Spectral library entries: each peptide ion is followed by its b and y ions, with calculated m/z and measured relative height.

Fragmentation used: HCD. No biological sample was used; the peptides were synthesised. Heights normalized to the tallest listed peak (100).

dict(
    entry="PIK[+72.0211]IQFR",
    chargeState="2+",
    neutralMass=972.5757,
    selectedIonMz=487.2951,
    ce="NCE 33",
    peakList=[
    (175.119, 21, "y1"),
    (211.144, 12, "b2"),
    (322.187, 6, "y2"),
    (382.227, 2, "y5 2+"),
    (411.260, 16, "b3"),
    (438.769, 4, "y6 2+"),
    (450.246, 15, "y3"),
    (563.330, 39, "y4"),
    (763.446, 100, "y5"),
    (876.530, 43, "y6")
]
)

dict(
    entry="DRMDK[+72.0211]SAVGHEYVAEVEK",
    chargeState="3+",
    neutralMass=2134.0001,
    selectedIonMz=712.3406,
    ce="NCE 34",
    peakList=[
    (147.113, 64, "y1"),
    (276.155, 32, "y2"),
    (288.155, 5, "y5 2+"),
    (375.224, 34, "y3"),
    (403.176, 14, "b3"),
    (403.179, 14, "b6 2+"),
    (504.266, 5, "y4"),
    (516.743, 4, "b9 2+"),
    (518.203, 22, "b4"),
    (552.272, 26, "y9 2+"),
    (575.304, 16, "y5"),
    (580.783, 21, "y10 2+"),
    (585.272, 47, "b10 2+"),
    (630.317, 12, "y11 2+"),
    (649.793, 100, "b11 2+"),
    (674.372, 9, "y6"),
    (709.352, 5, "y13 2+"),
    (718.319, 12, "b5"),
    (731.325, 85, "b12 2+"),
    (780.859, 83, "b13 2+"),
    (805.351, 19, "b6"),
    (809.410, 10, "y14 2+"),
    (816.378, 47, "b14 2+"),
    (837.435, 41, "y7"),
    (866.923, 11, "y15 2+"),
    (876.388, 52, "b7"),
    (880.899, 68, "b15 2+"),
    (930.433, 8, "b16 2+"),
    (966.478, 37, "y8"),
    (975.456, 42, "b8"),
    (994.955, 8, "b17 2+"),
    (1032.478, 81, "b9"),
    (1103.537, 10, "y9"),
    (1160.558, 15, "y10"),
    (1169.537, 13, "b10"),
    (1259.627, 7, "y11")
]
)

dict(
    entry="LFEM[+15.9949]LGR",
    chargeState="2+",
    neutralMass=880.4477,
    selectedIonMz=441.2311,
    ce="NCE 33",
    peakList=[
    (175.119, 17, "y1"),
    (232.140, 22, "y2"),
    (246.634, 1, "y4 2+"),
    (261.160, 21, "b2"),
    (311.155, 1, "y5 2+"),
    (345.224, 26, "y3"),
    (384.689, 9, "y6 2+"),
    (390.202, 3, "b3"),
    (492.260, 37, "y4"),
    (537.238, 1, "b4"),
    (621.302, 100, "y5"),
    (768.371, 53, "y6")
]
)